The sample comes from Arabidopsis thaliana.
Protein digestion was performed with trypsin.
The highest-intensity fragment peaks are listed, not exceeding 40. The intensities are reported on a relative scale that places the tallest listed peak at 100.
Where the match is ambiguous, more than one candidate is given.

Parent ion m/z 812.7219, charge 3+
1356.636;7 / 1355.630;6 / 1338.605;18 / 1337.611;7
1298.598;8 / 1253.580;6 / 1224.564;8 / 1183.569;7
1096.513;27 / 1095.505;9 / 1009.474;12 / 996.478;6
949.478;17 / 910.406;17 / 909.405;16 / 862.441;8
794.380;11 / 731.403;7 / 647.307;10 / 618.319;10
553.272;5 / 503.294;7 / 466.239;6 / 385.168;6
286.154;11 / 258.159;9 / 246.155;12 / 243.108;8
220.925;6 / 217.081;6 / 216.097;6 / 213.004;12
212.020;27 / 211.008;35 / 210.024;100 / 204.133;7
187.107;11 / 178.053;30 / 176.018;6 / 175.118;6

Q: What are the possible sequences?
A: {"GASLHSVSAADAADSFSMLN[+0.9840]KEAR": "near certain, 98%"}

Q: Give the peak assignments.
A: 175.118 = y1, 216.097 = b3, 246.155 = y2, 466.239 = b5, 503.294 = y4, 553.272 = b6, 618.319 = y5, 731.403 = y6, 862.441 = y7, 949.478 = y8, 996.478 = b11, 1183.569 = y10, 1253.580 = b14, 1298.598 = y11